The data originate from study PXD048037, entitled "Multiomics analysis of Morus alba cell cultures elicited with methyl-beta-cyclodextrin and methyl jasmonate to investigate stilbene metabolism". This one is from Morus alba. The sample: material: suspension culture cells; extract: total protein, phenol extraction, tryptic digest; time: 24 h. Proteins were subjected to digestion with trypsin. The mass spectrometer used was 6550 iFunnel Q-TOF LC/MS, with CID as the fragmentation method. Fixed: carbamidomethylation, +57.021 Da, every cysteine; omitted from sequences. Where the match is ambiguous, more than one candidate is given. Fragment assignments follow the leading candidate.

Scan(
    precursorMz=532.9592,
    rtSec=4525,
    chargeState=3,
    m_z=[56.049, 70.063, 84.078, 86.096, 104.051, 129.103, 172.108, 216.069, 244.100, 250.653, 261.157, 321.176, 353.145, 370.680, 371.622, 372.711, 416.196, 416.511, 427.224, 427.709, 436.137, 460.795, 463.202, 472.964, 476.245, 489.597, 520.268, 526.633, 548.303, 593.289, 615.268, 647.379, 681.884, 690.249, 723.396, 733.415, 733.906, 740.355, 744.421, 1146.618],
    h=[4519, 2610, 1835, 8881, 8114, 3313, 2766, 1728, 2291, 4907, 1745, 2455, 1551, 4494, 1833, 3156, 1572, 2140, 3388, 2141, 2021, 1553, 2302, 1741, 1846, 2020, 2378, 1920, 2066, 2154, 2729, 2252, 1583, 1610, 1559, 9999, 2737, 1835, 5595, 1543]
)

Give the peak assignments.
y3 +SSK 321.176
y5 +NL 548.303
y6 +V 647.379
y7 +P 744.421
y7++ 372.711
y13++ 733.415
b5 593.289
b6 +F 740.355
b6++ 370.680
b7++ +L 427.224
y1-H2O 129.103
imm. P 70.063
imm. L/I 86.096
imm. M 104.051

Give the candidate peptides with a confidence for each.
  MPNLHFLPVNLSSK (confidence 99%)

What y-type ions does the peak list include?
y3, y5, y6, y7 and y13.

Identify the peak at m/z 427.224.
The signal at m/z 427.224 is annotated b7++: the first 7 residues (MPNLHFL), charge 2+.

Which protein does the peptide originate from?
Uricase (L484_012597, W9QVV0, Morus notabilis), residues 261 to 274.

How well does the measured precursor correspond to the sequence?
The calculated m/z is 532.9571, so the error is +4.0 ppm.